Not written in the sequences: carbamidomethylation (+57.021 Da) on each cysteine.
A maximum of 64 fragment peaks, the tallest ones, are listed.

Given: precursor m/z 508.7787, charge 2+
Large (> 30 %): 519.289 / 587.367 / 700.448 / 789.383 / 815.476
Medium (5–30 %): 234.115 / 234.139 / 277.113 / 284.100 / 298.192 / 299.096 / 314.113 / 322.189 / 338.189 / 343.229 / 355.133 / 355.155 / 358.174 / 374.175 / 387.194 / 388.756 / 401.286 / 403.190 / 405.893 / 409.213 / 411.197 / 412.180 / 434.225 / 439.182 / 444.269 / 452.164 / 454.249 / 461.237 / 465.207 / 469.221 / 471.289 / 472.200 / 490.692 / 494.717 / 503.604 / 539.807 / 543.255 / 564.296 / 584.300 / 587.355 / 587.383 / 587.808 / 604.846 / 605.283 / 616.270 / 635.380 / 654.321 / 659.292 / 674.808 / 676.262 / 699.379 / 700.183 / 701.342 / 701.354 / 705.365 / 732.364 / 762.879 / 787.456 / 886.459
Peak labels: b4-18 at 299.10, y3 at 401.29, b5-18 at 412.18, y4 at 587.37, b6 at 616.27, y5 at 700.45, y6 at 815.48
Possible identities: {"GGSDIWLIR": "more likely than not", "GGSDIWLLR": "less likely"}
Leucine and isoleucine cannot be told apart here.
Precursor neutral mass: 1015.543 Da

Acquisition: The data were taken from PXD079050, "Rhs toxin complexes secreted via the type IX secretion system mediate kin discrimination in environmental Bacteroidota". organism=Chryseobacterium nematophagum. Sample conditions: material: culture supernatant (secreted proteins); time: overnight culture; extract: TCA precipitation. The protein sample was treated with trypsin for digestion. Note that the instrument was timsTOF HT.